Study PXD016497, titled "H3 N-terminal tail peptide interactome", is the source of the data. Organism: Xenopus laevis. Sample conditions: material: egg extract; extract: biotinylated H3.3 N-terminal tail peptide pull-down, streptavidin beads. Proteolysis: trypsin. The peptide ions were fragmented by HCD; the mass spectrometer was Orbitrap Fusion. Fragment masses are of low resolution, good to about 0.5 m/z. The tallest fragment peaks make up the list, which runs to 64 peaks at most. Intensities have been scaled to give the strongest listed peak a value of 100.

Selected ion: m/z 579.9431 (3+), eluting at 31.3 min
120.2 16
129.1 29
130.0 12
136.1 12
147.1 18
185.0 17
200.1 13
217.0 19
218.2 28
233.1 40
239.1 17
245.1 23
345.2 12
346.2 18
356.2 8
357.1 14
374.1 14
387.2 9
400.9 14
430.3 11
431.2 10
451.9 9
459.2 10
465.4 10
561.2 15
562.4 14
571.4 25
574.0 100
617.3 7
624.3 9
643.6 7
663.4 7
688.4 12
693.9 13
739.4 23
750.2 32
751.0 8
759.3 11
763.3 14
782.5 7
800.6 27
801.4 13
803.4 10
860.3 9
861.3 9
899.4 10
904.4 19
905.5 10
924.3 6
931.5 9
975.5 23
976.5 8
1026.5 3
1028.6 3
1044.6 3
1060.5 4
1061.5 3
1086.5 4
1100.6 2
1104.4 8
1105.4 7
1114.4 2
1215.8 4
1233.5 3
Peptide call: FLDEEEATDNDLKAK (confidence 0.99)
Chemical formula: C74H116N18O30 | Precursor mass error: -1.7 ppm | Share of listed intensity explained: 34% | Bond coverage: 11 of 14 | Neutral mass: 1736.807 Da | Residues whose order the peaks leave open: F1-L2, D3-E4, N10-D11
Annotation: y1 147.1 | y2 218.2 | y3 346.2 | y4 459.2 | y6 688.4 | y7 803.4 | y8 904.4 | y9 975.5 | y10 1104.4 | y11 1233.5 | y11 2+ 617.3 | y13 2+ 739.4 | b6 763.3 | y1-H2O 129.1 | y2-H2O 200.1 | y10-H2O 1086.5 | a2 233.1 | y8 isotope 905.5 | y9 isotope 976.5 | y10 isotope 1105.4